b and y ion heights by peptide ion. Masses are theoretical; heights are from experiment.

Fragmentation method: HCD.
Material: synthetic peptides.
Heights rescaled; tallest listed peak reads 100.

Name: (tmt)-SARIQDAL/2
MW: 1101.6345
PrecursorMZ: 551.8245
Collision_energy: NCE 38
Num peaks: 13
132.102 7 y1
203.139 5 y2
317.202 3 b1
329.216 3 b4^2+
388.239 3 b2
393.245 7 b5^2+
446.225 1 y4
450.759 100 b6^2+
486.277 9 b7^2+
544.340 2 b3
657.424 3 b4
786.447 3 y7
900.510 1 b6

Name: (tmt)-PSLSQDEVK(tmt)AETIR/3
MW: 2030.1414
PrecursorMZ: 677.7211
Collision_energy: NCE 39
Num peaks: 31
175.119 100 y1
288.203 9 y2
389.251 44 y3
414.255 32 b2
473.798 9 y6^2+
518.293 9 y4
523.332 38 y7^2+
527.339 35 b3
587.853 97 y8^2+
589.330 21 y5
614.371 21 b4
645.367 9 y9^2+
709.396 6 y10^2+
721.916 32 b9^2+
742.430 12 b5
752.912 21 y11^2+
757.435 18 b10^2+
809.454 9 y12^2+
821.956 41 b11^2+
852.970 12 y13^2+
857.457 50 b6
872.480 21 b12^2+
929.022 24 b13^2+
946.588 6 y6
986.499 15 b7
1045.657 3 y7
1085.568 6 b8
1174.699 6 y8
1289.726 3 y9
1417.785 3 y10
1504.817 3 y11

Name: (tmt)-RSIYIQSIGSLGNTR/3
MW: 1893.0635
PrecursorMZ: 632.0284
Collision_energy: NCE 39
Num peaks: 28
175.119 36 y1
193.639 5 b1^2+
237.155 10 b2^2+
276.167 5 y2
293.697 7 b3^2+
375.229 40 b4^2+
386.271 4 b1
390.210 2 y3
431.771 22 b5^2+
447.231 22 y4
473.303 6 b2
495.800 63 b6^2+
539.316 37 b7^2+
560.315 12 y5
586.387 7 b3
595.858 5 b8^2+
624.369 14 b9^2+
647.347 17 y6
667.885 11 b10^2+
704.369 100 y7
724.427 2 b11^2+
749.451 26 b4
752.938 4 b12^2+
817.453 19 y8
862.535 14 b5
904.485 35 y9
1032.543 15 y10
1077.625 5 b7

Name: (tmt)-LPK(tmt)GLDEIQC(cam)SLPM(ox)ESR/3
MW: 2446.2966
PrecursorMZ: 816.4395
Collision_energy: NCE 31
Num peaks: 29
175.119 14 y1
262.151 30 y2
318.145 2 y5^2+
343.254 50 b1
391.194 2 y3
399.286 6 b3^2+
427.797 2 b4^2+
484.339 11 b5^2+
538.229 2 y4
541.852 100 b6^2+
606.374 45 b7^2+
635.282 19 y5
662.916 34 b8^2+
726.945 29 b9^2+
748.366 2 y6
806.960 15 b10^2+
835.398 7 y7
850.476 24 b11^2+
907.018 38 b12^2+
995.428 11 y8
1029.062 4 b14^2+
1053.032 38 y16^2+
1093.584 9 b15^2+
1123.487 12 y9
1137.100 7 b16^2+
1211.740 3 b7
1236.571 5 y10
1324.824 3 b8
1365.614 13 y11

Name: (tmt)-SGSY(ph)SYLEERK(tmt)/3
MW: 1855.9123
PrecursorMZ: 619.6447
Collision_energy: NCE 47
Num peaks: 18
266.692 30 y2^2+
317.202 38 b1
331.213 36 y3^2+
374.224 31 b2
376.276 100 y1
395.735 9 y4^2+
452.277 4 y5^2+
461.256 56 b3
532.377 6 y2
533.808 3 y6^2+
661.419 6 y3
704.285 22 b4
790.462 3 y4
791.317 28 b5
903.546 3 y5
954.381 14 b6
1067.465 4 b7
1325.550 3 b9

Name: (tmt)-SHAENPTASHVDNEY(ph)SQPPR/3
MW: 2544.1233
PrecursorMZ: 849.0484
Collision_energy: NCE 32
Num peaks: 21
175.119 21 y1
272.172 17 y2
369.224 100 y3
384.696 57 b5^2+
433.222 27 b6^2+
483.746 34 b7^2+
631.310 99 b10^2+
654.341 42 b4
680.844 58 b11^2+
711.296 45 y11^2+
738.357 50 b12^2+
768.384 96 b5
859.900 23 b14^2+
889.381 24 y15^2+
1037.521 36 b8
1070.430 60 y8
1088.960 34 b17^2+
1124.553 38 b9
1185.457 96 y9
1284.526 47 y10
1508.617 23 y12

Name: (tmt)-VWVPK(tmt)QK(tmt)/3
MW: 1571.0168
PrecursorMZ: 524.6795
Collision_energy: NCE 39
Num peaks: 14
329.239 47 b1
376.276 20 y1
431.300 1 y3^2+
479.826 100 y4^2+
504.334 14 y2
515.318 42 b2
529.360 24 y5^2+
534.852 6 b5^2+
598.881 5 b6^2+
614.386 33 b3
622.400 39 y6^2+
861.592 2 y3
958.645 26 y4
1057.713 2 y5

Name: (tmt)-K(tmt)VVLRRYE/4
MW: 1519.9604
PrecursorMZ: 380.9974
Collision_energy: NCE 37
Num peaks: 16
148.060 12 y1
294.218 76 b1^2+
311.124 7 y2
312.167 3 y4^2+
343.752 100 b2^2+
352.255 20 b5^3+
368.709 4 y5^2+
393.286 72 b3^2+
404.289 8 b6^3+
418.243 8 y6^2+
449.828 14 b4^2+
458.643 5 b7^3+
467.225 13 y3
467.777 18 y7^2+
527.879 8 b5^2+
686.497 3 b2